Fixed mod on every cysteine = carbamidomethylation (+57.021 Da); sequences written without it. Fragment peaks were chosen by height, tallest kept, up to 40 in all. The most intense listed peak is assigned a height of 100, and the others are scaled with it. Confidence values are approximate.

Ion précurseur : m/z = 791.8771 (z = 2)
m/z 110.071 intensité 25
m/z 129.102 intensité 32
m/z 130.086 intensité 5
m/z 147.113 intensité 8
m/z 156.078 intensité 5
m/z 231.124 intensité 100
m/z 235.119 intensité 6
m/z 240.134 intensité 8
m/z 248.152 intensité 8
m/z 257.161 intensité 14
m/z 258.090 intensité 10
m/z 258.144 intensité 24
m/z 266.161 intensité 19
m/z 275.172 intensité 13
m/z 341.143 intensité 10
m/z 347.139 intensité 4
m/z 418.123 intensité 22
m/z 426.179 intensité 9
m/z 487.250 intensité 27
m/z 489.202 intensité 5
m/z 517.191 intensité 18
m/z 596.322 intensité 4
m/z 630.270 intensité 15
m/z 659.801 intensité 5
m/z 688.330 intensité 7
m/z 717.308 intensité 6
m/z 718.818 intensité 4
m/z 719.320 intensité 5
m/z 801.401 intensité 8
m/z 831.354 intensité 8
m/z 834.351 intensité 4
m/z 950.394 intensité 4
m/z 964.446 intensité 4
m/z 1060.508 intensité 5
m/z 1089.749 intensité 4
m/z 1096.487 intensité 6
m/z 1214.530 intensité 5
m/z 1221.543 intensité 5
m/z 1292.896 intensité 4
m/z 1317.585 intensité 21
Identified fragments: y1 +K at 147.113; y2 +Q at 275.172; y4 +PD at 487.250; y6 +SN at 688.330; y7 +L at 801.401; y9 +CV at 1060.508; y11 +PC at 1317.585; b2 +KH at 266.161; b9 at 1096.487; b12++ +PDQ at 718.818; y1-H2O at 129.102; y1-NH3 at 130.086; y2-H2O at 257.161; y2-NH3 at 258.144; y12-NH3++ at 719.320; b2-H2O at 248.152; b8-H2O at 964.446; internal PDQ at 341.143; internal PCC at 418.123; internal PCCV at 517.191; internal PCCVL at 630.270; internal PCCVLS at 717.308; imm H at 110.071
Peptide call: KHPCCVLSNPDQK
Conf.: high
Other possibilities: none
Mods: only the fixed ones
Molecular formula: C65H107N21O21S2
Theoretical neutral mass: 1581.7392 Da
Precursor mass error: +0.3 ppm
Intensity explained: 62%
Observed mass: 1581.740 Da

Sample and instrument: The sample: run type: standard. Fragmented by HCD. These are synthetic peptides, not a digest.